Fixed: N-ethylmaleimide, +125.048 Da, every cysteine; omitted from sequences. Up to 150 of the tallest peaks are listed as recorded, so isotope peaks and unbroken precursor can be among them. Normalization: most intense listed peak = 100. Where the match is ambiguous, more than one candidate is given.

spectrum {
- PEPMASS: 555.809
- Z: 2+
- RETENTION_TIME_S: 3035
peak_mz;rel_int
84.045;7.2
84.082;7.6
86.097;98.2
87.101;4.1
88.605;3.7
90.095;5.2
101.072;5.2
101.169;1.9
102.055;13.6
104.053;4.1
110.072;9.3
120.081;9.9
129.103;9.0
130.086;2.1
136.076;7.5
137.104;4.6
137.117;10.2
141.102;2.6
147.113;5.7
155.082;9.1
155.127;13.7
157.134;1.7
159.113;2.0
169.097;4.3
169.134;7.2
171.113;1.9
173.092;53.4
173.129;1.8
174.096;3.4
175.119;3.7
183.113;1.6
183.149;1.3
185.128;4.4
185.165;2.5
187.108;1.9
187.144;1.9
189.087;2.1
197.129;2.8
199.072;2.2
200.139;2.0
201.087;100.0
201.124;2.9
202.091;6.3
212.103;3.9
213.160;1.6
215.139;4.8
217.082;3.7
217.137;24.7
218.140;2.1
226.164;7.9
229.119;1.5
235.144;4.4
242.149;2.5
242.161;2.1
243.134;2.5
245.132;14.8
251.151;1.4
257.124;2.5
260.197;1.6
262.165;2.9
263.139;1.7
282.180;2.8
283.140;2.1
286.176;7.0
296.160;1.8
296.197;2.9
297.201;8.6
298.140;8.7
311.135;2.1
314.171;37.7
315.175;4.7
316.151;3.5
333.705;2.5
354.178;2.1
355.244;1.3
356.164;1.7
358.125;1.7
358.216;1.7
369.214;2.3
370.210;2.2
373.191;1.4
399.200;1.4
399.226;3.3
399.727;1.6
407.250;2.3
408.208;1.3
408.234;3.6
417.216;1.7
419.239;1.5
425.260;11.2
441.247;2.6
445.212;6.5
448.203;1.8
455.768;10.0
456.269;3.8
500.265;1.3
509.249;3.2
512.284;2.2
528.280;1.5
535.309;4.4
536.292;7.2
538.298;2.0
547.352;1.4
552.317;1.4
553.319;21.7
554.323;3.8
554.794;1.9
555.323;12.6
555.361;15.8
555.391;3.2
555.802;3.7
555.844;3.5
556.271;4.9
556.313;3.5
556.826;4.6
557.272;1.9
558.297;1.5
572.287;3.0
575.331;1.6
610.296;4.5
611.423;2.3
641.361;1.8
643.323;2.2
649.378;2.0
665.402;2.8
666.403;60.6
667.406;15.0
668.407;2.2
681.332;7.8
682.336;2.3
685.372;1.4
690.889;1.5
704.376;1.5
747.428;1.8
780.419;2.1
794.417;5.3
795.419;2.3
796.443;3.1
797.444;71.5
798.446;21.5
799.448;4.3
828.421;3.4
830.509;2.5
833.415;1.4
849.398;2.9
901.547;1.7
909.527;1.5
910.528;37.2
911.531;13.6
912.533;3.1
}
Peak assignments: 155.127 is y1; 226.164 is y2; 297.201 is y3; 425.260 is y4; 553.319 is y5; 666.403 is y6; 333.705 is y6++; 797.444 is y7; 399.226 is y7++; 910.528 is y8; 455.768 is y8++; 201.087 is b2; 314.171 is b3; 445.212 is b4; 558.297 is b5; 137.117 is y1-H2O; 407.250 is y4-H2O; 408.234 is y4-NH3; 536.292 is y5-NH3; 649.378 is y6-NH3; 780.419 is y7-NH3; 296.160 is b3-H2O; 173.092 is a2; 286.176 is a3; 417.216 is a4; 215.139 is int. EI-CO; 217.137 is int. IM-CO; 242.149 is int. LQ; 243.134 is int. EI; 245.132 is int. IM; 257.124 is int. QQ; 358.216 is int. IML; 370.210 is int. LQQ; 373.191 is int. MLQ; 399.200 is int. QQAA; 441.247 is int. LQQA; 84.045 is E-H2O immonium; 86.097 is L/I immonium; 101.072 is Q immonium; 102.055 is E immonium; 104.053 is M immonium; 87.101 is L/I immonium 13C; 174.096 is a2 13C; 202.091 is b2 13C; 218.140 is int. IM-CO 13C; 315.175 is b3 13C; 399.727 is y7++ 13C; 456.269 is y8++ 13C; 554.323 is y5 13C; 667.406 is y6 13C; 668.407 is y6 13C2; 798.446 is y7 13C; 799.448 is y7 13C2; 911.531 is y8 13C; 912.533 is y8 13C2
Peptide candidates:
- AEIMLQQAAK[+8.0142] - near certain, 99%
Modified residues: a heavy SILAC label on K10; Calculated mass: 1109.5994 Da; Backbone bonds with an ion: 8 of 9; Order taken from the database: A1-E2

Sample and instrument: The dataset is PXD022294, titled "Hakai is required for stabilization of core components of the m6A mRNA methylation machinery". In terms of species, the sample is from Drosophila melanogaster. Sample conditions: strain: S2R+; material: cells; silac mix: Hakai knockdown (heavy) vs lacZ control knockdown (light), forward. Proteins were subjected to digestion with trypsin. Acquired on Q Exactive Plus with HCD.